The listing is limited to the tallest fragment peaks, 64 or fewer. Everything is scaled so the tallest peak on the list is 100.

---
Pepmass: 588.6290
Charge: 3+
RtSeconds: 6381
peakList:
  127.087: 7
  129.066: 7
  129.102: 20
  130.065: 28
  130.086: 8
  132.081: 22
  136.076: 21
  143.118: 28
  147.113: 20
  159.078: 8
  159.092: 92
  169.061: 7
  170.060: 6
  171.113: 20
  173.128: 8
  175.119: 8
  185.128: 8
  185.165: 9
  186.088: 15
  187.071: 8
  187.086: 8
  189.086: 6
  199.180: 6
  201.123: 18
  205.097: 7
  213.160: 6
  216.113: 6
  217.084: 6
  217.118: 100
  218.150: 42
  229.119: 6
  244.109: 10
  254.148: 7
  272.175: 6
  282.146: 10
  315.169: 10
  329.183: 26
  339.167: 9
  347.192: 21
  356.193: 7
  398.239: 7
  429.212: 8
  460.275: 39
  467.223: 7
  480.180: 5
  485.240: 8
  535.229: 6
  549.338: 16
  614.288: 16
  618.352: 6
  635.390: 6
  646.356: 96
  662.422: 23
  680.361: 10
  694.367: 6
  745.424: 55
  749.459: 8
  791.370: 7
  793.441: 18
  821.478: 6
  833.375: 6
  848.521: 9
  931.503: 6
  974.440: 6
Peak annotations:
129.102,y1-H2O
130.086,y1-NH3
143.118,internal GL-CO
147.113,y1
159.078,a2
159.092,immonium W
169.061,b2-H2O
171.113,internal GL
186.088,internal GQ
187.071,b2
201.123,y2-NH3
205.097,internal FG
216.113,internal GW-CO
218.150,y2
244.109,internal GW
282.146,b3-H2O
315.169,y5-NH3 2+
329.183,y3-H2O
339.167,b4-H2O
347.192,y3
356.193,internal GLGQ
429.212,internal WLE
460.275,y4
467.223,b5-H2O
485.240,b5
614.288,b6-H2O
646.356,y5
745.424,y6
833.375,b9
931.503,y7
ID: EGLGQFGSGWVWLEAK, 0.99
Error: -1.5 ppm
Bond coverage: 9 of 15
Measured neutral mass: 1762.865 Da

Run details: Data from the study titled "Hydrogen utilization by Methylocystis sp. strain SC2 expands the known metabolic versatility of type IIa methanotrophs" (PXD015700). Source species: Methylocystis hydrogenophila. Sample conditions: strain: SC2; material: cells. Enzymatic digestion was performed using trypsin. Source instrument: Q Exactive.